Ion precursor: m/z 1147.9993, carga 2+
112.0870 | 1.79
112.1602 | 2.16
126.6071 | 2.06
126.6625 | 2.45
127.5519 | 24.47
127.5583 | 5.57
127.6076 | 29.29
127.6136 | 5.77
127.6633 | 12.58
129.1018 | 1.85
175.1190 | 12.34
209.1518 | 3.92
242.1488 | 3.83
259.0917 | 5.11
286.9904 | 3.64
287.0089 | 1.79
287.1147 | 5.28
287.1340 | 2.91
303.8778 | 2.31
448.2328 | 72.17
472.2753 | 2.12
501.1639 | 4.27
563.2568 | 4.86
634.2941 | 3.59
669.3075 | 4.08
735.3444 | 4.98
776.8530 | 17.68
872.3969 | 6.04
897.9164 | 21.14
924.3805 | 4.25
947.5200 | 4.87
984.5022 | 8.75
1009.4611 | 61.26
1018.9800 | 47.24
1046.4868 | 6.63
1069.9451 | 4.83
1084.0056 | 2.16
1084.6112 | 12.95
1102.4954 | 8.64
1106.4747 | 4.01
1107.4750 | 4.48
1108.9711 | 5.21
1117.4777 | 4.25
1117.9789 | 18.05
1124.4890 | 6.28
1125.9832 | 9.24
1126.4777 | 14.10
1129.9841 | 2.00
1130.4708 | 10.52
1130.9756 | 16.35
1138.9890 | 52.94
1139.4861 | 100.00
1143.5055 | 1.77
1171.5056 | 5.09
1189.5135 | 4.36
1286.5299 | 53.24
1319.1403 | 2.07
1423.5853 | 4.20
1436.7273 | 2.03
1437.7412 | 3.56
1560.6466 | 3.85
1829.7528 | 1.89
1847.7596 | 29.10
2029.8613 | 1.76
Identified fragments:
  175.1190 y1 +R
  448.2328 y3 +LC(+57.02)
  563.2568 y4 +D
  634.2941 y5 +A
  735.3444 y6 +T
  872.3969 y7 +H
  1009.4611 y8 +H
  1124.4890 y9 +D
  669.3075 y11^2 +GR
  776.8530 y13^2 +TN
  897.9164 y15^2 +LE
  1018.9800 y17^2 +LE
  501.1639 b4
  1171.5056 b10
  1286.5299 b11 +D
  1423.5853 b12 +H
  1560.6466 b13 +H
  1847.7596 b16 +TAD
  924.3805 b16^2
  1106.4747 y9-H2O
  1829.7528 b16-H2O
  1143.5055 a10
  1138.9890 parent-H2O^2
  1139.4861 parent-NH3^2
  112.0870 Imm-R-NH3
  1107.4750 y9-H2O isotope
Ranked matches: {"C(+39.99)DLELETNGRDHHTADLC(+57.02)R": "moderate, 75%", "something else": "very weak, 25%"}
Neutral mass: 2293.984 Da

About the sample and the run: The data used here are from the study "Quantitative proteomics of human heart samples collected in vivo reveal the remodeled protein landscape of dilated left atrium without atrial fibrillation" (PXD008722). The sample is from Homo sapiens. Experimental condition: material: right atrium biopsy; clinical group: mitral valve regurgitation; fraction: 7. Digested with trypsin. Measured on Q Exactive (HCD).